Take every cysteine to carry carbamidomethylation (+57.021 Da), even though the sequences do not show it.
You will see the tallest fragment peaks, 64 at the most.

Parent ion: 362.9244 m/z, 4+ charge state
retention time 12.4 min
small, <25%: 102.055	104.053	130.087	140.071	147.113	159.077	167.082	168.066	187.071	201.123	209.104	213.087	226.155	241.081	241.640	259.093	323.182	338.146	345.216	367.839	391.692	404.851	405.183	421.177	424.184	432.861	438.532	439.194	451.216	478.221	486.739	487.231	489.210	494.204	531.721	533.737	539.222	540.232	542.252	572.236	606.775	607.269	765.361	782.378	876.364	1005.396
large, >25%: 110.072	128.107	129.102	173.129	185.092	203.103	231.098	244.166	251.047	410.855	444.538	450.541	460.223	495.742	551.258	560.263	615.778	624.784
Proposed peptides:
1. VTEEAHGENHTPK - 0.99
Error: -0.5 ppm
Intensity explained: 68%
Protein match: Uncharacterized protein (WBGene00281265, A0A2A6BHI7)
Location: 1048-1060
Species: Pristionchus pacificus
Order taken from the database: G7-N9
Annotated peaks: int. TE-CO 203.103 | y2 244.166 | y10(2+) 560.263 | imm H 110.072 | y10-H2O(2+) 551.258 | int. TE 231.098 | y8(2+) 460.223 | y11(2+) 624.784 | a2 173.129 | y11-H2O(2+) 615.778 | y12(3+) 450.541 | y1-H2O 129.102 | y9(2+) 495.742 | y1 147.113 | int. TE-H2O 213.087 | y2-H2O 226.155 | y8-H2O(2+) 451.216 | y7 782.378 | b2 201.123 | y3 345.216 | imm E 102.055 | y7(2+) 391.692 | y1-NH3 130.087 | int. AH 209.104 | int. EAH 338.146 | int. EE-H2O 241.081 | y9-H2O(2+) 486.739 | int. GE-CO 159.077 | int. EE 259.093 | y4(2+) 241.640 | y9-NH3(2+) 487.231 | int. GE 187.071

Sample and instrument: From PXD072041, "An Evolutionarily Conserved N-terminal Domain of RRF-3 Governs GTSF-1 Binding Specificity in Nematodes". The study covers Caenorhabditis briggsae and Pristionchus pacificus. Digestion protease: trypsin. Fragmentation was carried out by HCD, with Q Exactive Plus as the instrument.